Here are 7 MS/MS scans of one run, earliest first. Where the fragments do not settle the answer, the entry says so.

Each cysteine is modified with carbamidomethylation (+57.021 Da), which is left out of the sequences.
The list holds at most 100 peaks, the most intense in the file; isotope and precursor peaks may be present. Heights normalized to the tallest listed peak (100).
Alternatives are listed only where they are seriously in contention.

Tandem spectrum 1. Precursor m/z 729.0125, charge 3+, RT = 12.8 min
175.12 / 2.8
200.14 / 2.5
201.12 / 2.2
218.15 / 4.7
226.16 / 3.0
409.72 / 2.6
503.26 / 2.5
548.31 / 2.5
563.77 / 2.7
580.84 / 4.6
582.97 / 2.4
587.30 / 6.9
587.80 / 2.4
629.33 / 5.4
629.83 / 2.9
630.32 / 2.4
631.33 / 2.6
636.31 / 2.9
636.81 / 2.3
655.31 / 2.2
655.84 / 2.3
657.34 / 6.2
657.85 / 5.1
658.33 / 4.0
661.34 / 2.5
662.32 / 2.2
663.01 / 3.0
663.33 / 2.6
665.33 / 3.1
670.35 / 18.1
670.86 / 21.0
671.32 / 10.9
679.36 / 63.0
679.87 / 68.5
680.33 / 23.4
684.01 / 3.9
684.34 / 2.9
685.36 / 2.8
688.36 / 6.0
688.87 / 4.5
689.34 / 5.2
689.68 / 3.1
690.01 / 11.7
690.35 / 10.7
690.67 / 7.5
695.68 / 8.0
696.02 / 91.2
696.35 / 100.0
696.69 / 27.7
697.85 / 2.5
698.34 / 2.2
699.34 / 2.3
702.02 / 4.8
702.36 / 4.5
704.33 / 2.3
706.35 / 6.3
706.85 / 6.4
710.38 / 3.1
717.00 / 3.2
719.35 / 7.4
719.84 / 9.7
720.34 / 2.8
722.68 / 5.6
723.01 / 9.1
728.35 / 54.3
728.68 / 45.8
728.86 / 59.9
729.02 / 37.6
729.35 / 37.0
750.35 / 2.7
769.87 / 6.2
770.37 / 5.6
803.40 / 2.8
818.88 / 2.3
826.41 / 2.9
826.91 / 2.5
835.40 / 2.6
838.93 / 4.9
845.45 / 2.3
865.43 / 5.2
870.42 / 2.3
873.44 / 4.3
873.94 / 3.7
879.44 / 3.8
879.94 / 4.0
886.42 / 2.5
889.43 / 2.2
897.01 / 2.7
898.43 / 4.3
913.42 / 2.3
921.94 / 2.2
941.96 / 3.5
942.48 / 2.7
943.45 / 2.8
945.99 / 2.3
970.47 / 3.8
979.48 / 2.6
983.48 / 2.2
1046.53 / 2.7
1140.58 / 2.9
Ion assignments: 548.31 is y6, 663.33 is y7 +D, 979.48 is y10 +TQS, 689.34 is y13^2 +RQN, 803.40 is y15^2 +ID, 680.33 is y13-H2O^2, 873.44 is y17-H2O^2, 769.87 is b14-H3PO4^2, 826.41 is b15-H3PO4^2, 941.96 is b18-H3PO4^2, 970.47 is b19-H3PO4^2, 696.02 is prec-H3PO4^3, 722.68 is prec-H2O^3, 723.01 is prec-NH3^3, 728.68 is prec^3, 696.35 is prec-H3PO4^3 iso1, 696.69 is prec-H3PO4^3 iso2, 729.02 is prec^3 iso1, 729.35 is prec^3 iso2, 770.37 is b14-H3PO4^2 iso1, 826.91 is b15-H3PO4^2 iso1, 873.94 is y17-H2O^2 iso1
Candidate: RS[+79.9663]PASIDRQNTQSDISGSGK with an M+1 precursor
Probability correct: 0.50
Alternatives: RSPAS[+79.9663]IDRQNTQSDISGSGK with an M+1 precursor, probability 0.25; another sequence or form, probability 0.25
The site of the modification is ambiguous.

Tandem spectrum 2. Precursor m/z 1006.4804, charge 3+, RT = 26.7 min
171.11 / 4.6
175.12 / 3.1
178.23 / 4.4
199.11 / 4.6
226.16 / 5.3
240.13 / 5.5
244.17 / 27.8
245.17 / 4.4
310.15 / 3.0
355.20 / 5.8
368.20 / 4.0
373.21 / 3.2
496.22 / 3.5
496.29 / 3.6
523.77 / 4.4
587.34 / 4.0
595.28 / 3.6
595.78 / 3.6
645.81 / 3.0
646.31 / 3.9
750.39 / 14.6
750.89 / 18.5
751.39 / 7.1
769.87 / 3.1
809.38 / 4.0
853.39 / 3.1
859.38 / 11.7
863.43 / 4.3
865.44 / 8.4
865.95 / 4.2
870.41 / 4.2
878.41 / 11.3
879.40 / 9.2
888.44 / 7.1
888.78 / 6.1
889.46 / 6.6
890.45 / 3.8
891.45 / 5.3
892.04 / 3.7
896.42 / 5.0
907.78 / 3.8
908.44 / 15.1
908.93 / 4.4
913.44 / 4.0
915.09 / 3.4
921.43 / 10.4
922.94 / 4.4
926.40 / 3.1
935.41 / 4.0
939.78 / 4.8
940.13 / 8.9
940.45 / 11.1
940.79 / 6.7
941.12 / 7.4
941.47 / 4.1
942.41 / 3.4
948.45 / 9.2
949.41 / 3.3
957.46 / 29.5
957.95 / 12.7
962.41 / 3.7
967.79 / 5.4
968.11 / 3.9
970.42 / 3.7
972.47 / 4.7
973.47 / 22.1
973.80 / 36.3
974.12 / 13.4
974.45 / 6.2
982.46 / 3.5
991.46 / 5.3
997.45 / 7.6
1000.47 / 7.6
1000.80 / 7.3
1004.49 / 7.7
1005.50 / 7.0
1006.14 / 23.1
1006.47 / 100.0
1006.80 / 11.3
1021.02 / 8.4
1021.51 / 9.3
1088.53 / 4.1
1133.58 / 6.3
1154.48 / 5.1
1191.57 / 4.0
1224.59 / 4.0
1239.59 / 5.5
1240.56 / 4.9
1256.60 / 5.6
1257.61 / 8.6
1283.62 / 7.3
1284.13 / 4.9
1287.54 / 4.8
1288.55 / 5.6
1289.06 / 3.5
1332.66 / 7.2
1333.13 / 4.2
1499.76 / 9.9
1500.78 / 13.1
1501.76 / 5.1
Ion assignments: 244.17 is y2 +PK, 373.21 is y3 +E, 587.34 is y5 +TL, 889.46 is y8 +SSQ, 1004.49 is y9 +D, 1499.76 is y14, 750.39 is y14^2, 199.11 is b2 +TP, 809.38 is b9, 1287.54 is b13, 226.16 is y2-H2O, 355.20 is y3-H2O, 913.44 is y17-H2O^2, 878.41 is b10-H3PO4, 1154.48 is b12-H2O, 957.46 is b20-H3PO4^2, 997.45 is b20-H2O^2, 171.11 is a2, 240.13 is internal-PAA, 496.29 is internal-PAAQK, 245.17 is y2 iso1, 750.89 is y14^2 iso1, 751.39 is y14^2 iso2, 879.40 is b10-H3PO4 iso1, 1005.50 is y9 iso1, 1288.55 is b13 iso1, 1500.78 is y14 iso1
Candidate: TPGPPSSQGS[+79.9663]PVDTQPAAQKDSSQTLEPK with an M+2 precursor
Probability correct: 0.55
Alternatives: TPGPPSSQGSPVDT[+79.9663]QPAAQKDSSQTLEPK with an M+2 precursor, probability 0.15; TPGPPSS[+79.9663]QGSPVDTQPAAQKDSSQTLEPK with an M+2 precursor, probability 0.10; TPGPPSSQGSPVDT[+79.9663]QPAAQ[+0.9840]KDSSQTLEPK with an M+1 precursor, probability 0.05; another sequence or form, probability 0.15
Taxon: Mus musculus

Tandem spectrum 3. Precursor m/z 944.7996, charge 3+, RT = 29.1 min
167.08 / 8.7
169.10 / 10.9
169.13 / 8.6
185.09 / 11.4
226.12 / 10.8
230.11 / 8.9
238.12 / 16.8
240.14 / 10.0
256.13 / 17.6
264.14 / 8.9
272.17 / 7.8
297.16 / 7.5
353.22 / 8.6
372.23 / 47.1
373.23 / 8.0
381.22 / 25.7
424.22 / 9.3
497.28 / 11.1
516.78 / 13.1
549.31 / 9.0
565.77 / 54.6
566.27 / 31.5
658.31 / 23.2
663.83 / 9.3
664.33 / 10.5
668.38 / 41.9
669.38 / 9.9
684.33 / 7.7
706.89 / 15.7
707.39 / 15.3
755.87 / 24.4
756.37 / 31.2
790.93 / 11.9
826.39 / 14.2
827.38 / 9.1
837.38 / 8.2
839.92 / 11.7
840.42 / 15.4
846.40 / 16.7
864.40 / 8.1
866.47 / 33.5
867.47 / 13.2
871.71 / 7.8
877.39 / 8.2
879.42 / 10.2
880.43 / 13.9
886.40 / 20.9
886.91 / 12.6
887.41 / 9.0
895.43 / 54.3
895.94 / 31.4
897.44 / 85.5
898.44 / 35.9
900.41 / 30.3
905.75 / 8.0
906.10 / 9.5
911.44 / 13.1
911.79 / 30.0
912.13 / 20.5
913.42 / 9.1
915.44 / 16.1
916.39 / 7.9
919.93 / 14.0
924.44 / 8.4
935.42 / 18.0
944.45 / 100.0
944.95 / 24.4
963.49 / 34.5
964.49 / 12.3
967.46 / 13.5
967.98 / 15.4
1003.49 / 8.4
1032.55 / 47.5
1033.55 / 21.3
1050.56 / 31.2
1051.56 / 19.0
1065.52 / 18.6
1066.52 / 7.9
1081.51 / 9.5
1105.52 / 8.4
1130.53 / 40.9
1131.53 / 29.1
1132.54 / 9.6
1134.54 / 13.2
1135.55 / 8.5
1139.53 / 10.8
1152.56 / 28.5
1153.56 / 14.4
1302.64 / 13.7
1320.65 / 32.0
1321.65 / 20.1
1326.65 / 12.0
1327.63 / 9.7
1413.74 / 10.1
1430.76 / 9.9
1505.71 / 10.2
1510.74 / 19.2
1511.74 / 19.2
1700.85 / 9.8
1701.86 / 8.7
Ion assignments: 372.23 is y3 +PQK, 668.38 is y6 +PAQ, 866.47 is y8 +PT, 1130.53 is y10 +PS[+79.9663], 565.77 is y10^2, 1326.65 is y12 +PV, 663.83 is y12^2, 1510.74 is y14 +PS, 755.87 is y14^2, 839.92 is y16^2 +PA, 658.31 is b6, 826.39 is b8 +PA, 897.44 is b9 +A, 1065.52 is b11 +PA, 1152.56 is b12 +S, 1320.65 is b14 +PA, 1700.85 is b18, 1032.55 is y10-H3PO4, 516.78 is y10-H3PO4^2, 706.89 is y14-H3PO4^2, 790.93 is y16-H3PO4^2, 256.13 is b5-H2O^2, 879.42 is b9-H2O, 1134.54 is b12-H2O, 1302.64 is b14-H2O, 167.08 is internal-SP-H2O, 169.10 is internal-PA, 185.09 is internal-SP, 226.12 is internal-QP, 240.14 is internal-PAA, 297.16 is internal-PAQ, 381.22 is internal-PSPV, 424.22 is internal-PASPA, 549.31 is internal-PAPSPV, 373.23 is y3 iso1, 566.27 is y10^2 iso1, 669.38 is y6 iso1, 707.39 is y14-H3PO4^2 iso1, 756.37 is y14^2 iso1, 840.42 is y16^2 iso1, 867.47 is y8 iso1, 880.43 is b9-H2O iso1, 898.44 is b9 iso1, 1033.55 is y10-H3PO4 iso1, 1066.52 is b11 iso1, 1131.53 is y10 iso1, 1132.54 is y10 iso2, 1135.55 is b12-H2O iso1, 1153.56 is b12 iso1, 1321.65 is b14 iso1, 1511.74 is y14 iso1, 1701.86 is b18 iso1
Candidate: AAEEKEPAAPASPAPSPVPS[+79.9663]PTPAQPQK with an M+2 precursor
Probability correct: 0.90
Alternatives: none
Explained intensity: 58%
Taxon: Mus musculus

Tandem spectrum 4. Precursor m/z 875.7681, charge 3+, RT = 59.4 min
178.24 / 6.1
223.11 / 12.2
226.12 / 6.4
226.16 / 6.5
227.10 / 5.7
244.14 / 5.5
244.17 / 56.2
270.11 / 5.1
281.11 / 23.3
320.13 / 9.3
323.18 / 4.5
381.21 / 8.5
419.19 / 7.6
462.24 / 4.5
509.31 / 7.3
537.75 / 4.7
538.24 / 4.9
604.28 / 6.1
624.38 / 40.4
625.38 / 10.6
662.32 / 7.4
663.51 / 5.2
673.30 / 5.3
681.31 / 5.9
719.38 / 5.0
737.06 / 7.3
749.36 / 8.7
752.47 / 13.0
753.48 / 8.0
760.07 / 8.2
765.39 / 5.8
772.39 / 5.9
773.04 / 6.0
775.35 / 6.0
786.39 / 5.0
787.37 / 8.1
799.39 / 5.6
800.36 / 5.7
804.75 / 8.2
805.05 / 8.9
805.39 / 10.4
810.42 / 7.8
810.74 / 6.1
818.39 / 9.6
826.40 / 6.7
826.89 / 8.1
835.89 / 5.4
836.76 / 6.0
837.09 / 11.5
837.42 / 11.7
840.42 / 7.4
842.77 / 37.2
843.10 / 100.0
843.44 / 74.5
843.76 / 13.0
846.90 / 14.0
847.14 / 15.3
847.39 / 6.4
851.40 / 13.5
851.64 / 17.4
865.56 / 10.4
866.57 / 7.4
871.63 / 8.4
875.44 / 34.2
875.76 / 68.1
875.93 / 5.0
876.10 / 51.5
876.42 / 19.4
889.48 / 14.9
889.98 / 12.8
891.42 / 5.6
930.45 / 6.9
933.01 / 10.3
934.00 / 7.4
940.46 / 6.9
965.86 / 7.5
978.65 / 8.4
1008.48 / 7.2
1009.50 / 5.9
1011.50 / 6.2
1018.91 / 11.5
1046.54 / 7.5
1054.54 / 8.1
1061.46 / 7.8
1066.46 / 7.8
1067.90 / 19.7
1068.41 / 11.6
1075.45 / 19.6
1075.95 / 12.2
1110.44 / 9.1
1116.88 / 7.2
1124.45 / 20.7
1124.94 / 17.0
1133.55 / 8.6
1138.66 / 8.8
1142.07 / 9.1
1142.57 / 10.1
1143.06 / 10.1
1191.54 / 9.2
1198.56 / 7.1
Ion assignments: 244.17 is y2 +PK, 624.38 is y6, 752.47 is y7 +K, 865.56 is y8 +L, 978.65 is y9 +L, 1138.66 is y10 +C, 889.48 is y16^2, 933.01 is y17^2 +S, 1054.54 is y19^2 +DK, 226.16 is y2-H2O, 509.31 is y5-H2O, 320.13 is b3-H3PO4, 419.19 is b4-H3PO4, 662.32 is b6-H3PO4, 749.36 is b7-H3PO4, 1142.07 is b21-H3PO4^2, 842.77 is prec-H3PO4^3, 381.21 is internal-PPSV, 625.38 is y6 iso1, 753.48 is y7 iso1, 843.10 is prec-H3PO4^3 iso1, 843.44 is prec-H3PO4^3 iso2, 843.76 is prec-H3PO4^3 iso3, 866.57 is y8 iso1, 889.98 is y16^2 iso1, 1142.57 is b21-H3PO4^2 iso1, 1143.06 is b21-H3PO4^2 iso2
Candidate: S[+79.9663]YSVDKSPQDEGLCLLKPPSVPK with an M+1 precursor
Probability correct: 0.65
Alternatives: SYS[+79.9663]VDKSPQDEGLCLLKPPSVPK with an M+1 precursor, probability 0.25; SYSVDKS[+79.9663]PQDEGLCLLKPPSVPK with an M+1 precursor, probability 0.10
The site of the modification is ambiguous.
Taxon: Mus musculus

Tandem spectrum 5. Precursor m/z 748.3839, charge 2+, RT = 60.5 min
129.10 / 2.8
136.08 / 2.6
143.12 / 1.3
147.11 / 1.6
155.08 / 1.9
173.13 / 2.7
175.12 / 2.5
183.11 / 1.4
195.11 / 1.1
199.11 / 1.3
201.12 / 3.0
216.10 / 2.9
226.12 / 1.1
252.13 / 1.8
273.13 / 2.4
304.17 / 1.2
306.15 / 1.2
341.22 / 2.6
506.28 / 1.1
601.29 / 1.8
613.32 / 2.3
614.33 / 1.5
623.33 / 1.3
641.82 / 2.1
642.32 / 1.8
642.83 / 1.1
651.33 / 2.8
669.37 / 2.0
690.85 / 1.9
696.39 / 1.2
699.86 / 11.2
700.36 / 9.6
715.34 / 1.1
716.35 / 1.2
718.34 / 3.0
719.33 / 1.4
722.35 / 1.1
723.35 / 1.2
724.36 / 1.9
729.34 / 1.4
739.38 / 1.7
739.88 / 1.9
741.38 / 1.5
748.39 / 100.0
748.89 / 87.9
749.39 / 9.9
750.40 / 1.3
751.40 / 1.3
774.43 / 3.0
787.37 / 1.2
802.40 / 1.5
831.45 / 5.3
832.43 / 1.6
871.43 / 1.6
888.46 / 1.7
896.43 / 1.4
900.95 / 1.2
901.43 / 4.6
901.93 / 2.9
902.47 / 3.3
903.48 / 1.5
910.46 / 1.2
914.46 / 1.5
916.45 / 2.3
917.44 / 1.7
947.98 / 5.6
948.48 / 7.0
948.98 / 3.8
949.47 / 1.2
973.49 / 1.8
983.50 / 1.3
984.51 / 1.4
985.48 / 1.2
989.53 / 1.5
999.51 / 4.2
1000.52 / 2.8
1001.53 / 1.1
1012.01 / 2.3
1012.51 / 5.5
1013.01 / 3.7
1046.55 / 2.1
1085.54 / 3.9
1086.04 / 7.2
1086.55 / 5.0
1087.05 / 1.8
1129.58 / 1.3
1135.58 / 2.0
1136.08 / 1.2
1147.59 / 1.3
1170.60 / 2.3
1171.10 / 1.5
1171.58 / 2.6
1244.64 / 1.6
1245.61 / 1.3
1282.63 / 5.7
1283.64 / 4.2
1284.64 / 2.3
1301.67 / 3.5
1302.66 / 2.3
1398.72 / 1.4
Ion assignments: 175.12 is y1 +R, 774.43 is y8, 831.45 is y9 +G, 989.53 is y11 +SA, 1046.55 is y12 +G, 1147.59 is y13 +T, 1244.64 is y14 +P, 1301.67 is y15 +G, 651.33 is y15^2, 1398.72 is y16 +P, 699.86 is y16^2, 195.11 is b2 +PP, 252.13 is b3 +G, 722.35 is b9, 916.45 is b11 +PP, 973.49 is b12 +G, 506.28 is y5-NH3, 1129.58 is y13-H2O, 642.83 is y15-NH3^2, 690.85 is y16-H2O^2, 888.46 is a11, 739.38 is prec-H2O^2, 739.88 is prec-NH3^2, 748.39 is prec^2, 216.10 is internal-GSA, 226.12 is internal-AGP, 700.36 is y16^2 iso1, 748.89 is prec^2 iso1, 749.39 is prec^2 iso2
Candidate: PPGPTGSAGPPGPPGPR
Probability correct: 0.90
Alternatives: none
Error: -3.1 ppm
Explained intensity: 62%
Taxon: Mus musculus
Peptide ends: one end was not made by the enzyme

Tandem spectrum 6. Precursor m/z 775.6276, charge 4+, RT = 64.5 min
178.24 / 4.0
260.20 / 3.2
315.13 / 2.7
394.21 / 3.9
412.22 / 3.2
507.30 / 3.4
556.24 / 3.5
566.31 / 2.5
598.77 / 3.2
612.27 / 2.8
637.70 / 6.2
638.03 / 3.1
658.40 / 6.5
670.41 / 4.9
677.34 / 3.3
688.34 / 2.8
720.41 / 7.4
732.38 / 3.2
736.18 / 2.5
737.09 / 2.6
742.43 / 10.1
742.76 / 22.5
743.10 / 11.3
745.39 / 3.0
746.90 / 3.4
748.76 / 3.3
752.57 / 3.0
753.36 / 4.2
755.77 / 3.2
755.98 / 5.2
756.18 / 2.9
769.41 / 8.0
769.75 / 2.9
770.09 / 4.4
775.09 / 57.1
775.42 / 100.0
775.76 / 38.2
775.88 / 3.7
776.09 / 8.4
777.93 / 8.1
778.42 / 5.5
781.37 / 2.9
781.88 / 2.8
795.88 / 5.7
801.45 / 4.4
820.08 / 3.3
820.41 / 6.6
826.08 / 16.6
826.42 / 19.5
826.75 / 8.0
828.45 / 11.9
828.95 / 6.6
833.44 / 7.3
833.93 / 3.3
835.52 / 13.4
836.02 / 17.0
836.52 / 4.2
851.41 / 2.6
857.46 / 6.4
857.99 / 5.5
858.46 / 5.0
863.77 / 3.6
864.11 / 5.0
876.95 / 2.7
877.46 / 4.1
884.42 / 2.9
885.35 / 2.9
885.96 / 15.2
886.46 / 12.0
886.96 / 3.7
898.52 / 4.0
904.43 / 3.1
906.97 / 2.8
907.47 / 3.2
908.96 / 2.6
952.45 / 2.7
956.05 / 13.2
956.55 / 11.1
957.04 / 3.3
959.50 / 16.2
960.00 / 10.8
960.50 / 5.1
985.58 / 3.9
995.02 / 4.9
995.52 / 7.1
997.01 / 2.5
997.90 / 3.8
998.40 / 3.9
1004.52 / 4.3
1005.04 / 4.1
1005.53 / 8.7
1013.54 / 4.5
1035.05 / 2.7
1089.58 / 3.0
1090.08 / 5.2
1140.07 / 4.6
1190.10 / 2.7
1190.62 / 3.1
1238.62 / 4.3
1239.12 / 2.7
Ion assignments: 720.41 is y12^2, 777.93 is y13^2 +D, 828.45 is y14^2 +T, 885.96 is y15^2 +D, 959.50 is y16^2 +F, 995.02 is y17^2 +A, 1190.10 is y21^2, 1238.62 is y22^2 +P, 826.08 is y22^3, 863.77 is y23^3 +L, 769.41 is y13-NH3^2, 876.95 is y15-H2O^2, 877.46 is y15-NH3^2, 412.22 is b4-H3PO4, 778.42 is y13^2 iso1, 826.42 is y22^3 iso1, 826.75 is y22^3 iso2, 828.95 is y14^2 iso1, 864.11 is y23^3 iso1, 886.46 is y15^2 iso1, 886.96 is y15^2 iso2, 960.00 is y16^2 iso1, 960.50 is y16^2 iso2, 995.52 is y17^2 iso1, 1239.12 is y22^2 iso1
Candidate: S[+79.9663]LQTLPTDSSAFDTDTFCPPRPKPLAR with an M+1 precursor
Probability correct: 0.70
Alternatives: SLQT[+79.9663]LPTDSSAFDTDTFCPPRPKPLAR with an M+1 precursor, probability 0.15
The site of the modification is ambiguous.
Taxon: Mus musculus

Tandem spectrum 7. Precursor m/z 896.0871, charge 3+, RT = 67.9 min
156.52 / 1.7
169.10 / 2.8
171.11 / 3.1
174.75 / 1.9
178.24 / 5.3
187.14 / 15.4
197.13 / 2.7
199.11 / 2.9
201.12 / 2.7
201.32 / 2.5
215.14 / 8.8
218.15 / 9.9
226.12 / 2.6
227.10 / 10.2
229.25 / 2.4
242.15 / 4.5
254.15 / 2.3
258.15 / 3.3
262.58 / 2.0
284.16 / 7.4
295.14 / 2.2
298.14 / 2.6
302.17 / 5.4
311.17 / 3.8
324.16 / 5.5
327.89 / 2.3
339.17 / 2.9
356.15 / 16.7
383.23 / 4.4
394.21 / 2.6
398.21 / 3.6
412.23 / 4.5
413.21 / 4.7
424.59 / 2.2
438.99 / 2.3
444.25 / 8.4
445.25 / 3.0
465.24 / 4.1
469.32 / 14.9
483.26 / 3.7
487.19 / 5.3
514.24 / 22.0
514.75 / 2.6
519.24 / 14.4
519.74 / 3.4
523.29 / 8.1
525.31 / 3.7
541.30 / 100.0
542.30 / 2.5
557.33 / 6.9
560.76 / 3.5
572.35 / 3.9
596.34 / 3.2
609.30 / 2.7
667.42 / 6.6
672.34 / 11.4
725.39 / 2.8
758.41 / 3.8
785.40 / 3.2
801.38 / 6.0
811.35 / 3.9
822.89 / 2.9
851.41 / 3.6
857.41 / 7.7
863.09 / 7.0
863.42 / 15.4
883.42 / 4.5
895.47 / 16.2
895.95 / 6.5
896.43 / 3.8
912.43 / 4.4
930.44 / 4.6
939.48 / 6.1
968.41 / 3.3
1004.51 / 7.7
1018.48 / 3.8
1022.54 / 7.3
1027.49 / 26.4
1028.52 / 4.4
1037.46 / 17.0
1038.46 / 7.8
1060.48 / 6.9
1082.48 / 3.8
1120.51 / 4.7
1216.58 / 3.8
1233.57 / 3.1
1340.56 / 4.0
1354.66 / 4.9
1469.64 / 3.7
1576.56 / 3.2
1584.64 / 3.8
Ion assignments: 218.15 is y2 +AK, 557.33 is y5 +PEL, 811.35 is y7 +SS[+79.9663], 1037.46 is y9 +PE, 519.24 is y9^2, 469.32 is b4, 667.42 is b6 +PT, 1022.54 is b9 +PEE, 1354.66 is b12 +MSN, 201.12 is y2-NH3, 939.48 is y9-H3PO4, 1120.51 is y10-H3PO4, 560.76 is y10-H3PO4^2, 1233.57 is y11-H3PO4, 725.39 is b13-H2O^2, 863.09 is prec-H3PO4^3, 519.74 is y9^2 iso1, 863.42 is prec-H3PO4^3 iso1, 1038.46 is y9 iso1
Candidate: KLQVPTPEEMSNLT[+79.9663]PESS[+79.9663]PELAK with an M+1 precursor
Probability correct: 0.65
Alternatives: KLQVPTPEEMSNLT[+79.9663]PES[+79.9663]SPELAK with an M+1 precursor, probability 0.25
The site of the modification is ambiguous.
Taxon: Mus musculus

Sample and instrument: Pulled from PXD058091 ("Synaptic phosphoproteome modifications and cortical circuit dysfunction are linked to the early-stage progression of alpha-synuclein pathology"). The sample analysed here came from Mus musculus. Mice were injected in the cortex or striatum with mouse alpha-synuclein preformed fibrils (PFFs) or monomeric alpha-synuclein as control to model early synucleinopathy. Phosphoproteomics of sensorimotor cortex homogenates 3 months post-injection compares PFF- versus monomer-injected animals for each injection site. Digested with trypsin. The instrument in this experiment was Orbitrap Fusion Lumos; ions were fragmented by HCD.